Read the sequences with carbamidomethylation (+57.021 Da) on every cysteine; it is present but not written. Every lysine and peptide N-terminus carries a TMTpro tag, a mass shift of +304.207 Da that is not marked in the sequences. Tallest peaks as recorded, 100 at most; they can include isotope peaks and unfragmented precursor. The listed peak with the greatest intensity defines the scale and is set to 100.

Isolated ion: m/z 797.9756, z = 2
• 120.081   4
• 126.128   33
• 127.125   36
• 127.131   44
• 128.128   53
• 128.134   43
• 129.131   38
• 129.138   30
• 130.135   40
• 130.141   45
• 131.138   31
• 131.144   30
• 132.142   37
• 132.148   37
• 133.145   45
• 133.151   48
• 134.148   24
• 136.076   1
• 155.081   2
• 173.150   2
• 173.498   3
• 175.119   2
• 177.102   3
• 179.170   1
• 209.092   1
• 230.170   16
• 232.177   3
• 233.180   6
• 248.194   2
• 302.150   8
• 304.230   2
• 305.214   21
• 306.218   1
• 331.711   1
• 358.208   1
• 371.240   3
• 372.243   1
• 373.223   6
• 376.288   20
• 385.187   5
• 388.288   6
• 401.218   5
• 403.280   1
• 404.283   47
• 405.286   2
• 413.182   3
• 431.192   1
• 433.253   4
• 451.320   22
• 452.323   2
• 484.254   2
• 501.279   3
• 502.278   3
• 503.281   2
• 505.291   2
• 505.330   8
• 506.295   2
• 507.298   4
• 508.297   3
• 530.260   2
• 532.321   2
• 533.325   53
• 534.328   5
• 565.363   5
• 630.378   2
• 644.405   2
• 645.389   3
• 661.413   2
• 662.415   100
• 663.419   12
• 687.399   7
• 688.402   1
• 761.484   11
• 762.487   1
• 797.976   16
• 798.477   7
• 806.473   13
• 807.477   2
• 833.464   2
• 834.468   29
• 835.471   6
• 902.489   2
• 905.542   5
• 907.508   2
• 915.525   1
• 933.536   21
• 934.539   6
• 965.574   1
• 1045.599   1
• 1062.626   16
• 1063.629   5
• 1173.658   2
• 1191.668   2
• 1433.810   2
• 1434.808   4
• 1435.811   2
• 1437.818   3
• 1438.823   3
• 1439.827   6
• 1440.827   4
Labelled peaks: 451.320 is y1 +K | 565.363 is y2 +N | 662.415 is y3 +P | 761.484 is y4 +V | 965.574 is y6 +GF | 1062.626 is y7 +P | 1191.668 is y8 +E | 404.283 is b1 +V | 533.325 is b2 +E | 630.378 is b3 +P | 687.399 is b4 +G | 834.468 is b5 +F | 933.536 is b6 +V | 644.405 is y3-18 | 645.389 is y3-17 | 1045.599 is y7-17 | 1173.658 is y8-18 | 915.525 is b6-18 | 376.288 is a1 | 505.330 is a2 | 806.473 is a5 | 905.542 is a6 | 797.976 is precursor^2 | 155.081 is internal-PG | 302.150 is internal-PGF | 401.218 is internal-PGFV | 431.192 is internal-EPGF | 120.081 is immonium F | 305.214 is whole tag | 126.128 is reporter | 127.125 is reporter | 127.131 is reporter | 128.128 is reporter | 128.134 is reporter | 129.131 is reporter | 129.138 is reporter | 130.135 is reporter | 130.141 is reporter | 131.138 is reporter | 131.144 is reporter | 132.142 is reporter | 132.148 is reporter | 133.145 is reporter | 133.151 is reporter | 134.148 is reporter | 306.218 is whole tag M+1 | 405.286 is b1 M+1 | 452.323 is y1 M+1 | 534.328 is b2 M+1 | 663.419 is y3 M+1 | 688.402 is b4 M+1 | 762.487 is y4 M+1 | 798.477 is precursor^2 M+1 | 807.477 is a5 M+1 | 835.471 is b5 M+1 | 934.539 is b6 M+1 | 1063.629 is y7 M+1
Candidate peptides:
  VEPGFVPNK - 0.99
Mods: only the fixed ones
Elemental formula: C62[13C]14H121N13[15N]4O19
Precursor mass error: -0.6 ppm
Explained intensity: 89%
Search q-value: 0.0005
Source protein: Serine/threonine-protein kinase 32C (Stk32c, D4A3D9)
Species: Rattus norvegicus
Measured neutral mass: 1593.937 Da
Stretches of unproven order: none

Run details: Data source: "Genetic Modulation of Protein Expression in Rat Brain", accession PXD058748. The sample derives from Rattus norvegicus. Conditions of this sample: material: whole brain. Digestion of the proteins employed trypsin. Setup: Orbitrap Fusion, HCD.